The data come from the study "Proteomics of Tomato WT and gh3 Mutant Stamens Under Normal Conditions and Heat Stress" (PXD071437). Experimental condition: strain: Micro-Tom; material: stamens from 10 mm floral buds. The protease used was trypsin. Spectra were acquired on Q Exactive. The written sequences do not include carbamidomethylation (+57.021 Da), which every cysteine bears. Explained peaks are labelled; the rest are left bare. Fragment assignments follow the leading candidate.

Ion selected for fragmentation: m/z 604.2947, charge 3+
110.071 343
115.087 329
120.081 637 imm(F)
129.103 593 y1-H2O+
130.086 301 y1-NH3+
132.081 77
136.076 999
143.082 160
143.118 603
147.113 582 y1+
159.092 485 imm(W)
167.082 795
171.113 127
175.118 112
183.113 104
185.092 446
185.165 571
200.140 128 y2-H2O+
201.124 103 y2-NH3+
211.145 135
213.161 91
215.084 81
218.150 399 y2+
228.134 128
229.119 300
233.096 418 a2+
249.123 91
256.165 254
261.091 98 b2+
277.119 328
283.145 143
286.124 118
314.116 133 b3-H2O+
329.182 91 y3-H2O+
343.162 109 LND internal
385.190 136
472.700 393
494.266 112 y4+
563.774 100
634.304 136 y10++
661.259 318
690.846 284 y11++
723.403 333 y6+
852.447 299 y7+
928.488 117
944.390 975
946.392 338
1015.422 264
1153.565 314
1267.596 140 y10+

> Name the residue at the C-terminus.
The residue is lysine (K).

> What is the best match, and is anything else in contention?
1. EMAVLNDWETKFEAK	99%
Likely co-fragmented peptide: AALVEFYAPWCGHCK (3+), giving 143.082 b2+, 256.165 b3+, 661.259 y5+, 944.390 y7+, 1015.422 y8+